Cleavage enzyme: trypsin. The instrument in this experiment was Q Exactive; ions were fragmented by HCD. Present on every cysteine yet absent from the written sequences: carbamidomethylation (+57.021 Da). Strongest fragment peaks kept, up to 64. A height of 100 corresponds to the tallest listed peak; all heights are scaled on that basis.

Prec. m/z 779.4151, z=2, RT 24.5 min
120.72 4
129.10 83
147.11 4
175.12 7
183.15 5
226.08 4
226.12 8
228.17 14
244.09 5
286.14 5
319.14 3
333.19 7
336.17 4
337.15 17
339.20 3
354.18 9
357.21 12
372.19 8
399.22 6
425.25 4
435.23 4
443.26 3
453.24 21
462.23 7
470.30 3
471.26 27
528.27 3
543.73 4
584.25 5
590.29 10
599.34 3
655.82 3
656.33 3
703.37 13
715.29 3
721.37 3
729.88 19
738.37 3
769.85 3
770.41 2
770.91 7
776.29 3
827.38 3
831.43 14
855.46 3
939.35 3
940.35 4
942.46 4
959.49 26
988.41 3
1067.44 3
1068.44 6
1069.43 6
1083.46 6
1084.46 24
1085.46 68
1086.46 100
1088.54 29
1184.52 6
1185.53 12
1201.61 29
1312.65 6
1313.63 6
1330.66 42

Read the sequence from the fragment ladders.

The precursor sits at m/z 779.4151 with charge 2+, so the neutral mass is 1556.816 Da.

y series from the C-terminal end, starting value H2O + H+ (19.018):
y1 175.12: +156.10 = R
y3 333.19: +158.07 = possibly A + S, or G + T
y4 462.23: +129.04 = E
y5 590.29: +128.06 = Q
y6 703.37: +113.08 = L/I
y7 831.43: +128.06 = Q
y8 959.49: +128.06 = Q
y9 1088.54: +129.05 = E
y10 1201.61: +113.07 = L/I
y11 1330.66: +129.05 = E
Last y ion to whole peptide (MH+): 227.16 = possibly K + V

Beginning at a proton (1.007), read the b ions from the N-terminus:
b2 228.17: +227.16 = possibly K + V
b3 357.21: +129.04 = E
b4 470.30: +113.09 = L/I
b5 599.34: +129.04 = E
b7 855.46: +256.12 = a mass that would fit Q + Q

That gives <gap 227.16>ELEQQLQE<gap 158.07>R; these steps do not settle the rest. L = Leu or Ile.

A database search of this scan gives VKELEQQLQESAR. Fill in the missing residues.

227.16 = VK (calculated 227.163)
158.07 = SA (calculated 158.069)
Peptide mass: 1556.816 Da (calculated).

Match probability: 0.99
Identified fragments: 175.12 = y1; 228.17 = b2; 333.19 = y3; 339.20 = b3-H2O; 357.21 = b3; 462.23 = y4; 470.30 = b4; 590.29 = y5; 599.34 = b5; 703.37 = y6; 721.37 = y12-NH3 2+; 729.88 = y12 2+; 770.41 = precursor-H2O 2+; 770.91 = precursor-NH3 2+; 831.43 = y7; 855.46 = b7; 942.46 = y8-NH3; 959.49 = y8; 1088.54 = y9; 1201.61 = y10; 1312.65 = y11-H2O; 1313.63 = y11-NH3; 1330.66 = y11